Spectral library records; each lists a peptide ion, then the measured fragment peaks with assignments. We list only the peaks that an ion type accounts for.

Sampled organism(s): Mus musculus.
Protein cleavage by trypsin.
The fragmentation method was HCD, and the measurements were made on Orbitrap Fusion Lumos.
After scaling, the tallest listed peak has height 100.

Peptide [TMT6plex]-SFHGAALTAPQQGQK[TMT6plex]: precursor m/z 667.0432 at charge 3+
198.1237 6 int(PQ-CO)
226.1185 23 int(PQ)
230.1701 22 cleaved tag
268.1655 2 int(ALT-H2O)
286.1761 2 int(ALT)
301.1684 20 b3^2
317.2023 5 b1
329.6793 71 b4^2
354.1773 8 int(PQQ)
365.1978 96 b5^2
376.2758 32 y1
400.7164 100 b6^2
436.2759 4 a2
449.2535 9 y6-NH3^2
457.2593 8 b7^2
457.7665 15 y6^2
464.2709 17 b2
487.3077 4 y2-NH3
498.7773 56 b8-H2O^2
504.3348 12 y2
507.7821 3 b8^2
534.2953 6 b9-H2O^2
543.3011 5 b9^2
544.3297 4 y3-NH3
561.3560 60 y3
573.3351 6 a3
601.3301 20 b3
658.3512 15 b4
671.4039 6 y4-H2O
672.3882 21 y4-NH3
689.4147 47 y4
701.3936 10 a5
729.3884 31 b5
772.4310 10 a6
800.4297 39 b6
817.4728 12 y5
885.5156 6 a7
897.4994 8 y6-NH3
913.5100 21 b7
914.5256 76 y6
968.5420 3 y7-NH3
985.5629 9 y7
996.5465 25 b8-H2O
1014.5571 12 b8
1057.5989 4 a9
1067.5834 11 b9-H2O
1085.5938 12 b9
Est. probability: 0.99

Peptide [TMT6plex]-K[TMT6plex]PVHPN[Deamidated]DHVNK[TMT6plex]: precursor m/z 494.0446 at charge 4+
209.1395 7 int(VH-CO)
225.0981 7 int(DH-CO)
230.1699 48 cleaved tag
237.1344 10 int(VH)
253.0928 12 int(DH)
294.2176 11 b1^2
328.1139 12 int(PN[Deamidated]D)
334.1866 6 int(PVH)
363.7267 10 y4^2
376.2757 48 y1
378.2333 7 b6^3
392.2785 19 b3^2
416.5766 19 b7^3
421.2395 6 y5^2
460.8078 74 b4^2
462.2629 11 b8^3
465.1727 11 int(HPN[Deamidated]D)
473.2917 12 y2-NH3
490.3187 100 y2
527.2803 8 y7^2
559.4323 6 a1
566.8479 26 b6^2
587.4277 19 b1
589.3873 53 y3
624.3611 72 b7^2
692.8900 6 b8^2
693.3925 8 b8^2 13C
693.8698 5 y10^2
726.4453 5 y4
755.5493 6 a3
783.5492 11 b3
841.4729 6 y5
892.6120 5 a4
920.6083 10 b4
1053.5540 9 y7
Est. probability: 0.98

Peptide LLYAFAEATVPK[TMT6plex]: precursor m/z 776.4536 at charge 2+
120.0809 4 immonium F
136.0758 11 immonium Y
191.1181 3 int(AF-CO)
199.1807 10 a2
201.0872 3 int(AE)
207.1131 3 int(YA-CO)
219.1131 5 int(AF)
227.1756 12 b2
230.1704 10 cleaved tag
235.1079 6 int(YA)
249.1600 2 int(LY-CO)
272.1246 2 int(AEA)
277.1551 3 int(LY)
290.1504 3 int(AFA)
348.1561 2 int(FAE)
348.1924 5 int(LYA)
376.2764 11 y1
382.1767 5 int(YAF)
390.2394 5 b3
419.1932 2 int(AFAE)
453.2141 2 int(YAFA)
461.2769 2 b4
473.3294 100 y2
495.2613 1 int(LYAF)
572.3978 7 y3
673.4454 7 y4
726.4717 1 y5-H2O
744.4826 7 y5
855.5138 1 y6-H2O
873.5249 4 y6
874.5279 4 y6 13C
944.5620 4 y7
Est. probability: 0.99